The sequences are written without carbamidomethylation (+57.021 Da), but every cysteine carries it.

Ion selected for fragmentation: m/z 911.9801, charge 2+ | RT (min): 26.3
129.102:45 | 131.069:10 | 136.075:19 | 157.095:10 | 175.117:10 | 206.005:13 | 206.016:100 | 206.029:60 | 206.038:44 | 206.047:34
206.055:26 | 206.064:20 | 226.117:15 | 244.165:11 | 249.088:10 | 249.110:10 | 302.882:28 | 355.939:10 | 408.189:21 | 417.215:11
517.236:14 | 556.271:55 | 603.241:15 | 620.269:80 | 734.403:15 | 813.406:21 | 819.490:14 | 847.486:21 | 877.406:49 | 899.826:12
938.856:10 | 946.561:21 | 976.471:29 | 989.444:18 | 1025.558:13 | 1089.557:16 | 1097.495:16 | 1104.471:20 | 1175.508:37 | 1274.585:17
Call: KLYESLLVGSLPDM[Oxidation]NK, probability 90%
Monoisotopic mass: 1821.9546 Da | Cleavages seen: 5 of 15 | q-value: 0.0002 | Species: Mus musculus | Neutral mass: 1821.946 Da | Order not fixed by the main ion series: K1-L6, G9-L11, P12-D13, M14-K16
Peak labels: y3 (408.189), y5 (620.269), y8 (877.406), y9 (976.471), y10 (1089.557), b6 (734.403), b7 (847.486), b8 (946.561), y1-H2O (129.102), y5-CH4SO (556.271), y5-NH3 (603.241), y8-CH4SO (813.406), y10-CH4SO (1025.558), a7 (819.490), imm Y (136.075)

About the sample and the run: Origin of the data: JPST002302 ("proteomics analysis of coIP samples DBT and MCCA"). The sample was prepared from Mus musculus. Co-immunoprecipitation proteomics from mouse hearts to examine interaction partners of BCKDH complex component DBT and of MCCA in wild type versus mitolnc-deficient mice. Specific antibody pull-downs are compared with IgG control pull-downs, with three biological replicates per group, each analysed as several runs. Enzyme used for proteolysis: trypsin. Which instrument and fragmentation? Q Exactive and HCD.